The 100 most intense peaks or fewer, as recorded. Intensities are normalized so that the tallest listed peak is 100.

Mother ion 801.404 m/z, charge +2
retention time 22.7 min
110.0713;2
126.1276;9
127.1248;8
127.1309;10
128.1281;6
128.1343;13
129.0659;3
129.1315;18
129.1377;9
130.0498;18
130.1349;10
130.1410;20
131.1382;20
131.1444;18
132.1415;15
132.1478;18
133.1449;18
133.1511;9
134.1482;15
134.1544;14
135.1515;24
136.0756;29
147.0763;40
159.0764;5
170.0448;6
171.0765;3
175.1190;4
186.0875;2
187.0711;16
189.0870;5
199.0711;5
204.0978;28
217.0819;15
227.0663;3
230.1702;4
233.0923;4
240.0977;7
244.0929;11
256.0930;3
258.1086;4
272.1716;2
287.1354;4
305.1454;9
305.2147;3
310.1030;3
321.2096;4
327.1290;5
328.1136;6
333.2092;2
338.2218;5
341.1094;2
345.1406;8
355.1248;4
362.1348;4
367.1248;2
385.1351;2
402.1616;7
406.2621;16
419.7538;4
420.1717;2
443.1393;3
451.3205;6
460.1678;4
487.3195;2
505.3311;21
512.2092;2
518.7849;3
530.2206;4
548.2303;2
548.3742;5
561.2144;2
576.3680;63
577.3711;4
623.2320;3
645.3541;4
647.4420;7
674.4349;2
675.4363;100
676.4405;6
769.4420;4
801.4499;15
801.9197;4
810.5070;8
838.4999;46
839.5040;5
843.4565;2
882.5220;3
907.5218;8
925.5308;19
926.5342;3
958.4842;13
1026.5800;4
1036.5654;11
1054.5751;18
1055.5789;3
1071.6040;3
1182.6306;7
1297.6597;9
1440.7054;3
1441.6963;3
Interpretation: (tmtpro)-TVAVYSEQDTGQ (near certain, 99%)
PTMs: a TMTpro tag on the N-terminus; Chemical formula: C62[13C]7H109N15[15N]2O26; Bond coverage: 11 of 11
Assignments:
m/z 147.08: y1
m/z 204.10: y2
m/z 305.15: y3
m/z 420.17: y4
m/z 548.23: y5
m/z 406.26: b1
m/z 505.33: b2
m/z 576.37: b3
m/z 675.44: b4
m/z 838.50: b5
m/z 925.53: b6
m/z 1054.58: b7
m/z 1182.63: b8
m/z 1297.66: b9
m/z 129.07: y1-H2O
m/z 186.09: y2-H2O
m/z 187.07: y2-NH3
m/z 287.14: y3-H2O
m/z 402.16: y4-H2O
m/z 530.22: y5-H2O
m/z 487.32: b2-H2O
m/z 907.52: b6-H2O
m/z 1036.57: b7-H2O
m/z 548.37: a3
m/z 647.44: a4
m/z 810.51: a5
m/z 1026.58: a7
m/z 159.08: TG internal
m/z 189.09: SE-CO internal
m/z 199.07: SE-H2O internal
m/z 217.08: SE internal
m/z 240.10: EQ-H2O internal
m/z 244.09: QD internal
m/z 258.11: EQ internal
m/z 327.13: SEQ-H2O internal
m/z 345.14: SEQ internal
m/z 460.17: SEQD internal
m/z 136.08: imm Y
m/z 305.21: intact tag
m/z 126.13: tag reporter
m/z 127.12: tag reporter
m/z 127.13: tag reporter
m/z 128.13: tag reporter
m/z 128.13: tag reporter
m/z 129.13: tag reporter
m/z 129.14: tag reporter
m/z 130.13: tag reporter
m/z 130.14: tag reporter
m/z 131.14: tag reporter
m/z 131.14: tag reporter
m/z 132.14: tag reporter
m/z 132.15: tag reporter
m/z 133.14: tag reporter
m/z 133.15: tag reporter
m/z 134.15: tag reporter
m/z 134.15: tag reporter
m/z 135.15: tag reporter
m/z 577.37: b3 13C
m/z 676.44: b4 13C
m/z 839.50: b5 13C
m/z 926.53: b6 13C
m/z 1055.58: b7 13C

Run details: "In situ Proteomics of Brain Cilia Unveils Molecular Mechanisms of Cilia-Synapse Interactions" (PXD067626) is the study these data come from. The sample derives from Mus musculus. Sample conditions: extract: streptavidin-enriched biotinylated proteins; fraction: fraction 2. The proteins were cleaved with trypsin. The fragments were produced by HCD.